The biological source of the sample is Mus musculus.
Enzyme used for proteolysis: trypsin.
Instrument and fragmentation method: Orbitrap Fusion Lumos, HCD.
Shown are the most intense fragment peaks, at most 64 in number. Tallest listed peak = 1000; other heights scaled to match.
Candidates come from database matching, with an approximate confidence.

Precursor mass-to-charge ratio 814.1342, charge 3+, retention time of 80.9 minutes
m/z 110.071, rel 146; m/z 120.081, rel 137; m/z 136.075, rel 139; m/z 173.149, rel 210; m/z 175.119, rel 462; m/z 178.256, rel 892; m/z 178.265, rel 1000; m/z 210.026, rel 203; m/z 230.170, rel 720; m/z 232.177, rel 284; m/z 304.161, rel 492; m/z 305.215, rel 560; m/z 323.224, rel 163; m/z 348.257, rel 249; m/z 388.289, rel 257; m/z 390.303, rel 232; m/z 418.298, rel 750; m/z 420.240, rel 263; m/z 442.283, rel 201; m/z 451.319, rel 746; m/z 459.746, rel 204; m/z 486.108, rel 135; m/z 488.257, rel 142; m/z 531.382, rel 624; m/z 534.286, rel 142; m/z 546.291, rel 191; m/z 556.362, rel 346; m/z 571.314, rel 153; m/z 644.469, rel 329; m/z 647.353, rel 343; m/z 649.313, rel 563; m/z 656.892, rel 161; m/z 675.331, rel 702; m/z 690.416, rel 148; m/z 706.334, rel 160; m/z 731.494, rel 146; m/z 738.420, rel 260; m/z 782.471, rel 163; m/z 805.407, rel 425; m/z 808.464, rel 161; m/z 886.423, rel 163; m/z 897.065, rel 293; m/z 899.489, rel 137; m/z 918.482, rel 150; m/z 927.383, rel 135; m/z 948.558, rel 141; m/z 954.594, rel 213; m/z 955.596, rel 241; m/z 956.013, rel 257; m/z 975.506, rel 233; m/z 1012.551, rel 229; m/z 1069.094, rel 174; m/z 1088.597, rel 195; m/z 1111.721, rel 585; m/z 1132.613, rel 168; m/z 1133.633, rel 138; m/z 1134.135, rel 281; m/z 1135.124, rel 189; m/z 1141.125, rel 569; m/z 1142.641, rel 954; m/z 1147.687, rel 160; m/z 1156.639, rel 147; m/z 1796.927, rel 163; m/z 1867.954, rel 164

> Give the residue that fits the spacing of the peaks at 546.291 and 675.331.
Observed difference: 129.040. Matching residue: glutamate (E). Residue mass: 129.043.

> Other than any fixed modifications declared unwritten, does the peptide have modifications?
The answer is yes: a TMTpro tag on the N-terminus and a TMTpro tag on K10.

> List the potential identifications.
1) (+304.21)-LLLSTSLDAK(+304.21)DELEER - high, 99%

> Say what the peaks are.
175.12  y1
304.16  y2
546.29  y4
675.33  y5
647.35  y8^2
1796.93  y13
418.30  b1
531.38  b2
644.47  b3
731.49  b4
1147.69  b8
1133.63  b15^2
390.30  a1
808.46  precursor-NH3^3
305.22  tag ion
1134.14  b15^2 13C